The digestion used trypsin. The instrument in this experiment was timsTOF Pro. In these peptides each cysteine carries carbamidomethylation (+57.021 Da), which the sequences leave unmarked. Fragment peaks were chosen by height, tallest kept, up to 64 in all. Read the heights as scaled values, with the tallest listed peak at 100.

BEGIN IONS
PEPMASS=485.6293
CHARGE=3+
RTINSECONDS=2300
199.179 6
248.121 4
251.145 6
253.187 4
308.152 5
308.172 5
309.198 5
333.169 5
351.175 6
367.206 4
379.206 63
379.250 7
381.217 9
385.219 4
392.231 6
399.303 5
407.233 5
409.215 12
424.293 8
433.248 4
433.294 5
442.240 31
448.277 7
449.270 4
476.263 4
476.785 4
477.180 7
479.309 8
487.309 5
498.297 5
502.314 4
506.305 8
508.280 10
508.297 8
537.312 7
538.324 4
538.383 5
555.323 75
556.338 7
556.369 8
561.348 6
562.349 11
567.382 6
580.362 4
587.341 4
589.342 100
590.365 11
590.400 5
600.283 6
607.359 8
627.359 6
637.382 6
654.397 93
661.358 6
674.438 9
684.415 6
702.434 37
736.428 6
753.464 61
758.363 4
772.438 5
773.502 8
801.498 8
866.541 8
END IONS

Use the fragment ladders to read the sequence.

The neutral mass of the precursor (m/z 485.6293, 3+) is 1453.866 Da.

y-ion ladder, read starting at the C-terminus, from H2O plus a proton (19.018):
y 385.219: +366.201 = a gap, left open
y 442.240: +57.021 = G
y 555.323: +113.083 = L/I
y 654.397: +99.074 = V
y 753.464: +99.067 = V
y 866.541: +113.077 = L/I
From the final y ion to the whole peptide (MH+): 588.33 = a gap, left open

Reading the b ions from the N-terminus, with a proton (1.007) as the start:
b2 251.145: +250.138 = a gap that may be H + L/I (this step gives no order)
b3 308.172: +57.027 = G
b4 379.206: +71.034 = A
b5 476.263: +97.057 = P
b6 589.342: +113.079 = L/I
b7 702.434: +113.092 = L/I
b8 801.498: +99.064 = V

Combined: [250.138 Da]GAPLLVVLG[366.201 Da]. These steps give only the mass of each gap. Any L could be I.

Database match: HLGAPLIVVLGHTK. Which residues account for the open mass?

HL weighs 250.143, for the gap of 250.138.
HTK weighs 366.202, for the gap of 366.201.
Its calculated mass is 1453.877 Da, and the precursor gives 1453.866.

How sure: 99%
What each peak is: 589.342 b6+ | 654.397 y6+ | 555.323 y5+ | 379.206 b4+ | 753.464 y7+ | 702.434 b7+ | 442.240 y4+ | 409.215 internal LGHT | 674.438 a7+ | 801.498 b8+ | 866.541 y8+ | 773.502 a8+ | 537.312 y5-H2O+ | 561.348 a6+ | 251.145 b2+ | 684.415 b7-H2O+ | 736.428 y7-NH3+ | 308.172 b3+ | 476.263 b5+ | 367.206 y3-H2O+ | 385.219 y3+